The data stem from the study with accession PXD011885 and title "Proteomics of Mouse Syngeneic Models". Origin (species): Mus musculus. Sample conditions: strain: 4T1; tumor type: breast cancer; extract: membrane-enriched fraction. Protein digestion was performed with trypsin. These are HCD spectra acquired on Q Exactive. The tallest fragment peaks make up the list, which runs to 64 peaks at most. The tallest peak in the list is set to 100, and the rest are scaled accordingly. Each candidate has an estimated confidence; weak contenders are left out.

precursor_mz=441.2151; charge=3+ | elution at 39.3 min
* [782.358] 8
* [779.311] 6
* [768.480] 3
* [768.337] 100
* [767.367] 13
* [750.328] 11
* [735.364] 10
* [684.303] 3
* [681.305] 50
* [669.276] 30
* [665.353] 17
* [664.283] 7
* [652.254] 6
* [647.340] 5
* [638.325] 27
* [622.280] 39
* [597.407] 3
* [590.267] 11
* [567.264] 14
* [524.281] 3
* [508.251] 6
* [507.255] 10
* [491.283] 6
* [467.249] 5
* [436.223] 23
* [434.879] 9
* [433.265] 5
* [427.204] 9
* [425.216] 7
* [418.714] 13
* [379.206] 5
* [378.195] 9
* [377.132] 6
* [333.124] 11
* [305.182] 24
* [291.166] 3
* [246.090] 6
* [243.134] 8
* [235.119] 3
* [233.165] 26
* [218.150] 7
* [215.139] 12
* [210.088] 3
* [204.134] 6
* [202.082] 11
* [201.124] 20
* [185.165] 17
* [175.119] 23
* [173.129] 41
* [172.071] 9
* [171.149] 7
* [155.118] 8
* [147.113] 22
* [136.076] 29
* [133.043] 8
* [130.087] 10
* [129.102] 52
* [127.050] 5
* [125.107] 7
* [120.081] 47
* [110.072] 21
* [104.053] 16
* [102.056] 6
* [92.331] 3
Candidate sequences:
* LHQEYC[Carbamidomethyl]LSSGK (90%)
Monoisotopic mass: 1320.6132 Da
Precursor error: +7.7 ppm
Matched intensity: 19%
Source protein: Holliday junction recognition protein (Hjurp, Q6PG16)
Residues: 417-427
Species: Mus musculus
Residues the ladder does not order: L1-Q3, Y5-C6
Labelled peaks: y1-H2O (129.102); immonium Y (136.076); y1 (147.113); immonium H (110.072); y1-NH3 (130.087); y4 (378.195); immonium C(cam) (133.043); y5 (491.283); y2 (204.134); b4 (508.251); immonium E (102.056); b3 (379.206); y3 (291.166)
Apparently also in the isolation window: IENVYSR/2 at m/z 440.73, with y1 (175.119); b2 (243.134); y3 (425.216); y4 (524.281); y5 (638.325); y6 (767.367)